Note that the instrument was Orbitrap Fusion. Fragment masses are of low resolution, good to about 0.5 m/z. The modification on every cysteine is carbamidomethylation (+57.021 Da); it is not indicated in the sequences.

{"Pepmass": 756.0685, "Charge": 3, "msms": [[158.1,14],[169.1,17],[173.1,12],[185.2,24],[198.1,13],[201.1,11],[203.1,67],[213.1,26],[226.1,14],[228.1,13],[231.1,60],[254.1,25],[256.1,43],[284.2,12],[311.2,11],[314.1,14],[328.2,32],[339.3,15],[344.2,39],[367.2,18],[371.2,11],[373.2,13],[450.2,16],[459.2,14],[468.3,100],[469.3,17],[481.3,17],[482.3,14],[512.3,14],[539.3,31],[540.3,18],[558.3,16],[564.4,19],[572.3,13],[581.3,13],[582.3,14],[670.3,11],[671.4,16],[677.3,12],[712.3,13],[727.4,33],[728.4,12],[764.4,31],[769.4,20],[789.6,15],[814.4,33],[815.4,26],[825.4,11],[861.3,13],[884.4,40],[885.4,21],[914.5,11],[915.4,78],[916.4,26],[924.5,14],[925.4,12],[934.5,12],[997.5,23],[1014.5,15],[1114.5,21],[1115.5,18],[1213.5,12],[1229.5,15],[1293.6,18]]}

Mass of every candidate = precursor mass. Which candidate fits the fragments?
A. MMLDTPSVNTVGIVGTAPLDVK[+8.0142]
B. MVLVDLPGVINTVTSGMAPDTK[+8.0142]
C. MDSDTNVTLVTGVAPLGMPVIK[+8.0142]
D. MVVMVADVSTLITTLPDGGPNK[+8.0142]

The answer is B, MVLVDLPGVINTVTSGMAPDTK[+8.0142].

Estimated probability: 0.99
Annotation:
a2: 203.1
b2-H2O: 213.1
b2: 231.1
y2: 256.1
b3: 344.2
y3: 371.2
y4-H2O: 450.2
y4: 468.3
y4+i: 469.3
y5: 539.3
b5 or y11^2: 558.3
y6: 670.3
b6: 671.4
y7: 727.4
y7+i: 728.4
y8: 814.4
b8: 825.4
y9: 915.4
y9+i: 916.4
b9: 924.5
y10: 1014.5
y12: 1229.5